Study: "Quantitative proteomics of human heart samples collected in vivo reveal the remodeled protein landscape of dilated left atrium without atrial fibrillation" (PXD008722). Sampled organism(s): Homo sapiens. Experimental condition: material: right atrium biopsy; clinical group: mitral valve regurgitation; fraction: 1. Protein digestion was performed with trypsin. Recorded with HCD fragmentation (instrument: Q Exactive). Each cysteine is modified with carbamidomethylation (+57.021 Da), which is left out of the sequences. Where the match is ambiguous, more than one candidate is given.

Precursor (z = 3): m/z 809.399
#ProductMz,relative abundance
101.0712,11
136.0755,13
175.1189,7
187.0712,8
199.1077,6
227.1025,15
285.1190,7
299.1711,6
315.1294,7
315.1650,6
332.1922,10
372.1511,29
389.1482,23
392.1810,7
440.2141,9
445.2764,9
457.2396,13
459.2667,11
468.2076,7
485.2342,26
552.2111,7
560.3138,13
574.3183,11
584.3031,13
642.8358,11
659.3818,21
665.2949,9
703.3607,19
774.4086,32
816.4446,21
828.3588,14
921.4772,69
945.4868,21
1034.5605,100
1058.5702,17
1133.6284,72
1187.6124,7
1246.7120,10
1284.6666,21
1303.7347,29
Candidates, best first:
* LCDLYYINSPELELEELNAK (98%)
PTMs: only the fixed ones; Molecular formula: C108H168N24O37S; Intensity explained: 32%; Cleavages seen: 12 of 19; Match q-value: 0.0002; From protein: [Pyruvate dehydrogenase (acetyl-transferring)] kinase isozyme 1, mitochondrial (PDK1, Q15118); Residues: 239-258
Fragment ions: 136.0755 = Y immonium; 299.1711 = internal LNA; 315.1650 = y3-NH3; 332.1922 = y3; 389.1482 = b3; 392.1810 = internal DLY; 440.2141 = internal LYY; 445.2764 = y4; 552.2111 = internal CDLY; 574.3183 = y5; 642.8358 = y11++; 665.2949 = b5; 703.3607 = y6; 816.4446 = y7; 828.3588 = b6; 945.4868 = y8; 1058.5702 = y9; 1187.6124 = y10; 1284.6666 = y11